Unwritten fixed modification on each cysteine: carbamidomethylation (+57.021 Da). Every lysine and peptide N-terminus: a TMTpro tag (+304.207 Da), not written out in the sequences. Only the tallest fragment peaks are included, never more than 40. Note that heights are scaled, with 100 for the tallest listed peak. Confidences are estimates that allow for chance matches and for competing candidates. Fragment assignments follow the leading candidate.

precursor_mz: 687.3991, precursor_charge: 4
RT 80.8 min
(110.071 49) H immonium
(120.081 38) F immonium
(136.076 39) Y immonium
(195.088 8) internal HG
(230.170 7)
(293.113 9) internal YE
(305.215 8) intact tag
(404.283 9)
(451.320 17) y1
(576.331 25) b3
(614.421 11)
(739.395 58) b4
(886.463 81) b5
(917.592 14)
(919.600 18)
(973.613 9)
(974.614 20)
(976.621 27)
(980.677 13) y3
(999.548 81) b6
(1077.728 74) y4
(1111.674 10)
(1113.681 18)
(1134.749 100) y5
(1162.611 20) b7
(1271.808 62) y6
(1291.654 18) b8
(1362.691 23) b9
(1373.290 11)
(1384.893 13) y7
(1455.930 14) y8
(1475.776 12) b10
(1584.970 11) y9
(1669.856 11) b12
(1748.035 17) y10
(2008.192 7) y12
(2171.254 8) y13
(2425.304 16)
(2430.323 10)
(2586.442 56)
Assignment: DGVYFLYEALHGPPKK (confidence 99%)
Modified residues: only the fixed ones; Monoisotopic mass: 2745.5676 Da; Intensity explained: 78%; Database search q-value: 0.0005

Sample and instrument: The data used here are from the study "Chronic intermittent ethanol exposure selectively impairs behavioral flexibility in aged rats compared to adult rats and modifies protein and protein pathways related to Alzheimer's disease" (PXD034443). Origin (species): Rattus norvegicus. Recorded for this sample: material: hippocampus; time: aged (70 weeks old at start); tmt mix: ethanol gavage and water gavage rats; fraction: 5. Digestion: trypsin. Data were collected on Q Exactive HF.